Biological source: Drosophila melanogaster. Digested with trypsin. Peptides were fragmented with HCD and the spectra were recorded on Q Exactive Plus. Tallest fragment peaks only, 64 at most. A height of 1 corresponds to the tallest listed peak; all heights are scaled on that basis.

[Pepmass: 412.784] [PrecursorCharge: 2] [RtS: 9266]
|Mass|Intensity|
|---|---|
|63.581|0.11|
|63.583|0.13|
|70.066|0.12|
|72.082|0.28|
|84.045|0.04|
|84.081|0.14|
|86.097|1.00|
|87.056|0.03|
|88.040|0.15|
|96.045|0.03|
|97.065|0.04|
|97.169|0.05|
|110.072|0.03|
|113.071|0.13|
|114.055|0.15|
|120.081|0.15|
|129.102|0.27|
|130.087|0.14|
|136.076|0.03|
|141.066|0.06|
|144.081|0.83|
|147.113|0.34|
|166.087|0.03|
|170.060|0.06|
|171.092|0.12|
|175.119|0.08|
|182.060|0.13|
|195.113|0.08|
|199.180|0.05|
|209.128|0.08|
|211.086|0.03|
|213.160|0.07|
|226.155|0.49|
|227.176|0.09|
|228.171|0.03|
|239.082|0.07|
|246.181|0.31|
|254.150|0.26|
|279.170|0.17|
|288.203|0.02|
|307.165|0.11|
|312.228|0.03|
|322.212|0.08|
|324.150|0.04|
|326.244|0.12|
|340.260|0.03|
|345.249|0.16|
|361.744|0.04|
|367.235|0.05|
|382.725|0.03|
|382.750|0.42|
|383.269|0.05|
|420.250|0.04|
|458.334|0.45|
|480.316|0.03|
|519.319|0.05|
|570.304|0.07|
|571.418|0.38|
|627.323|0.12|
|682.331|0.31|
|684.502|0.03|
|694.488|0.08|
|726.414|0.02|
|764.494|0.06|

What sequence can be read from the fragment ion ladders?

The precursor ion at m/z 412.784 carries charge 2+, so its neutral mass is 823.553 Da.

y series from the C-terminal end, starting value H2O + H+ (19.018):
y1 147.113: +128.095 = K
y2 246.181: +99.068 = V
y3 345.249: +99.068 = V
y4 458.334: +113.085 = L/I
y5 571.418: +113.084 = L/I
y6 684.502: +113.084 = L/I
Final y -> MH+: 140.06 = N with the terminal +26.02

Reading the b ions from the N-terminus, with a proton (1.007) as the start:
b1 141.066: +140.059 = N with the terminal +26.02
b2 254.150: +113.084 = L/I
b3 367.235: +113.085 = L/I
b4 480.316: +113.081 = L/I
From the final b ion to the full peptide (MH+, water subtracted): 326.23 = an unresolved gap

The peptide in the match is (+26.02)-NLILVVK, at 823.553 Da by calculation. The ladders do not distinguish L from I.

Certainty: 0.90
Marked peaks:
y1	147.113
y2	246.181
y3	345.249
y4	458.334
y5	571.418
y6	684.502
b1	141.066
b2	254.150
b3	367.235
b4	480.316
y1-H2O	129.102
y1-NH3	130.087
y2-H2O	228.171
a1	113.071
a2	226.155
internal-LI-CO	199.180
internal-LV	213.160
internal-LI	227.176
internal-LVV	312.228
internal-ILV	326.244
internal-LIL	340.260
imm V	72.082
imm K-NH3	84.081
imm L/I	86.097
imm N	87.056